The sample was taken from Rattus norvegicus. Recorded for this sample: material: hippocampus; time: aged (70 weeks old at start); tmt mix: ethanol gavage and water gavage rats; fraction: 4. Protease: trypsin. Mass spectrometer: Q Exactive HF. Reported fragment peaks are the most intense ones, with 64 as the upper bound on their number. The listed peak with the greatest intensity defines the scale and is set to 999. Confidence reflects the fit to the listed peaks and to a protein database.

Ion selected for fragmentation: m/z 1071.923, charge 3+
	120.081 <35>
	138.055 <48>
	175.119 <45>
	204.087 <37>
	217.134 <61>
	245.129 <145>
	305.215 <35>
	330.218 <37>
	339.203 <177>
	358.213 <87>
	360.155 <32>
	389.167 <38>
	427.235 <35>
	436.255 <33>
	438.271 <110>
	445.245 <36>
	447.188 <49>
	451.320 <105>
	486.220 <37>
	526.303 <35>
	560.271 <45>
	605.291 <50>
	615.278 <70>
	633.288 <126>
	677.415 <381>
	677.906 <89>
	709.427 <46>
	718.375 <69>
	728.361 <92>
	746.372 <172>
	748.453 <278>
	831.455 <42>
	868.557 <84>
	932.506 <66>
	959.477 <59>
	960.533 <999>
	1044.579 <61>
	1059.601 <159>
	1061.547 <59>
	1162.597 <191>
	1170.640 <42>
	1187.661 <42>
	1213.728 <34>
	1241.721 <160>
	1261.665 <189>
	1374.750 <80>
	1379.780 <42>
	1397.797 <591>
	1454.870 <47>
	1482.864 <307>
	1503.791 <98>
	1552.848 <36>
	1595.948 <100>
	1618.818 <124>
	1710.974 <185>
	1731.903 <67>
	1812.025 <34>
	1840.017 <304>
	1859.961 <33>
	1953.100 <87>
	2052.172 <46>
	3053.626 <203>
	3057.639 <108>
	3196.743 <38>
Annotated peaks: y1 = 175.119, y5 = 605.291, y6 = 718.375, y7 = 831.455, y8 = 932.506, y9 = 1061.547, y10 = 1162.597, y11 = 1261.665, y12 = 1374.750, y13 = 1503.791, y14 = 1618.818, y15 = 1731.903, y16 = 1859.961, b1 = 436.255, b2 = 868.557, b5 = 1241.721, b6^2+ = 677.906, b7 = 1482.864, b8 = 1595.948, b9 = 1710.974, b10 = 1840.017, b11 = 1953.100, b12 = 2052.172, a5 = 1213.728, a7 = 1454.870, a10 = 1812.025, internal QIDE = 486.220, imm. F = 120.081, whole tag = 305.215
Assignment: [TMTpro]-MK[TMTpro]PFEIQIDEIVTETLLTEAER
Confidence: 0.99
Alternative assignments: n/a
PTMs: a TMTpro tag on the N-terminus and a TMTpro tag on K2 | Intensity explained: 37% | Protein: CDP-diacylglycerol--glycerol-3-phosphate 3-phosphatidyltransferase (Pgs1, A6HL41)